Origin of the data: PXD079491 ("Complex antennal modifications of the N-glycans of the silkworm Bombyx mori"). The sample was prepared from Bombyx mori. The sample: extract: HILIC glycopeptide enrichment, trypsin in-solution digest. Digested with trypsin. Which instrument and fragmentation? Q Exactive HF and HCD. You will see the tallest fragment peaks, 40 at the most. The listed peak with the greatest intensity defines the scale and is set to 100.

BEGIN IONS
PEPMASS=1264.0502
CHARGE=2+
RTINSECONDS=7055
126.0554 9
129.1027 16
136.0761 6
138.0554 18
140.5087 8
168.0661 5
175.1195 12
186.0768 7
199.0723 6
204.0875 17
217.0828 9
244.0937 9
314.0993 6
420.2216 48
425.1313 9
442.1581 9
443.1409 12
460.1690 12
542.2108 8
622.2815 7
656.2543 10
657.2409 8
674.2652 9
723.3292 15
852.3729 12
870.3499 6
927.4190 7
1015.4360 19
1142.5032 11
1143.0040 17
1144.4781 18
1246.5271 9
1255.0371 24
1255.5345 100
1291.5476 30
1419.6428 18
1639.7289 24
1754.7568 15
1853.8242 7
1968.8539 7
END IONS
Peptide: QDSEVDVDGYKFEYETSDGTSR
Chance of being right: 99%
Mods: none
Share of listed intensity explained: 83%
Bond coverage: 15 of 21
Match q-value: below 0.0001
Taxon: Bombyx mori
Observed mass: 2526.086 Da
Matched peaks: 136.0761 is immonium Y; 175.1195 is y1; 199.0723 is int(SE-H2O); 217.0828 is int(SE); 244.0937 is b2; 314.0993 is b3-NH3; 420.2216 is y4; 442.1581 is b4-H2O; 443.1409 is b4-NH3; 460.1690 is b4; 542.2108 is b5-NH3; 622.2815 is y6; 656.2543 is b6-H2O; 657.2409 is b6-NH3; 674.2652 is b6; 723.3292 is y7; 852.3729 is y8; 870.3499 is b8-H2O; 927.4190 is y16²⁺; 1015.4360 is y9; 1142.5032 is y20²⁺; 1143.0040 is y20²⁺ isotope; 1144.4781 is y10; 1255.0371 is parent-H2O²⁺; 1255.5345 is parent-NH3²⁺; 1291.5476 is y11; 1419.6428 is y12; 1639.7289 is y14; 1754.7568 is y15; 1853.8242 is y16; 1968.8539 is y17